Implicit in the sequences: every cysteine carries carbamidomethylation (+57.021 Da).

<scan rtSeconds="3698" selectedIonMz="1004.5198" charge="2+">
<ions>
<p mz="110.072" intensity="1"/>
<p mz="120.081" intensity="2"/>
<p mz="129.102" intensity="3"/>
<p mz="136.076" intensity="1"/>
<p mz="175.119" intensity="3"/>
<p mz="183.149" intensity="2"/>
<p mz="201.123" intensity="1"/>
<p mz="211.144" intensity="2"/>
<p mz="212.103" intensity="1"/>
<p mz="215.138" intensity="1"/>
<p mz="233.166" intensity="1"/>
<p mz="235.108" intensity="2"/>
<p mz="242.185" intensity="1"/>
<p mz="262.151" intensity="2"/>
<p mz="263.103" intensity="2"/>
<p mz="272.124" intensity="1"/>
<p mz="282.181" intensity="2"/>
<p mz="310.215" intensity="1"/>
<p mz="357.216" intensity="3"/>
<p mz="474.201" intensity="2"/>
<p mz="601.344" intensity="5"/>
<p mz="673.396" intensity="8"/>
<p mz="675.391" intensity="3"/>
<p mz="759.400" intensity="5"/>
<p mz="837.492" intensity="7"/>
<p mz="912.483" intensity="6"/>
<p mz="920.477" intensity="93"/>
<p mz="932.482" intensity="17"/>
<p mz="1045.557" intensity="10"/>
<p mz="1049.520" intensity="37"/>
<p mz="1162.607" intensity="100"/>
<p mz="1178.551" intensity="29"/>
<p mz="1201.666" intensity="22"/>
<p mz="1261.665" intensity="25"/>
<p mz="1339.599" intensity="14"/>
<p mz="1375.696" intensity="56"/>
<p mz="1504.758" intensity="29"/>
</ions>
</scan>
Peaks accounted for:
ion	m/z
y1	175.119
y7	920.477
y8	1049.520
y9	1162.607
y10	1261.665
y11	1375.696
y12	1504.758
b2	242.185
b3	357.216
int. DF-CO	235.108
int. DF	263.103
immonium F	120.081
Top candidate: LKDFENVLEPMFLAWR
Reliability: confident
Modifications: none; Monoisotopic mass: 2007.0288 Da; Mass error: -1.9 ppm; Bonds covered: 9 of 15; Protein match: assimilatory sulfite reductase (ferredoxin) (PPAR00522_LOCUS3157, A0A7S0UMK6); Neutral mass: 2007.025 Da; Order taken from the database: L1-K2, P10-W15

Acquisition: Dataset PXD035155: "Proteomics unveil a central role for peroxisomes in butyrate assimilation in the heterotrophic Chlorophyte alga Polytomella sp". The sample derives from Polytomella sp. SAG 198.80. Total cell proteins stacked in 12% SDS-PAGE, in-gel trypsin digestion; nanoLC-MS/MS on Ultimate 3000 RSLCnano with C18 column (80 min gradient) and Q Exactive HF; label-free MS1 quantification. Conditions of this sample: strain: SAG 198.80; material: cells; medium: HAP medium with acetate (1 gC/L); time: exponential growth phase. The proteins had been digested by trypsin. Instrument for these spectra: Q Exactive HF.